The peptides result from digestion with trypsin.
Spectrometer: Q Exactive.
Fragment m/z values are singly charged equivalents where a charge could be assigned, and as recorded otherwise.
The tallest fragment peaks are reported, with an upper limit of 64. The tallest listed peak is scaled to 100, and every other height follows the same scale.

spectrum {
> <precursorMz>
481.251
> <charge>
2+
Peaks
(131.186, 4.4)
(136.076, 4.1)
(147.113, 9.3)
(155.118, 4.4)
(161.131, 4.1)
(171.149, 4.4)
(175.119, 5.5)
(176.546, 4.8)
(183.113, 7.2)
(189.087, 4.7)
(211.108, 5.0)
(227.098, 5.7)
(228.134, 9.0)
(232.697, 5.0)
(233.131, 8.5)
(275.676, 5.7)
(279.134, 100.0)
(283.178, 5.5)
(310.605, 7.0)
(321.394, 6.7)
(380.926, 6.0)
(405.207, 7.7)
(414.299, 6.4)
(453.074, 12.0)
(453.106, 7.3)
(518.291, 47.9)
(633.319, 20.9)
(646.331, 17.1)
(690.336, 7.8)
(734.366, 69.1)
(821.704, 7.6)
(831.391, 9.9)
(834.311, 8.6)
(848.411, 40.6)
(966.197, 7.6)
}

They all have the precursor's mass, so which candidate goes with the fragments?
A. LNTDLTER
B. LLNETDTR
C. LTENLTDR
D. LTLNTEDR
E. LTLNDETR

Choice A (LNTDLTER). Ion matches (b and y): 7 for A, 2 for B, 2 for C, 2 for D and 3 for E.

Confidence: firm
Explained peaks: 175.119 -> y1, 211.108 -> b2-NH3, 228.134 -> b2, 405.207 -> y3, 518.291 -> y4, 633.319 -> y5, 734.366 -> y6, 831.391 -> y7-NH3, 848.411 -> y7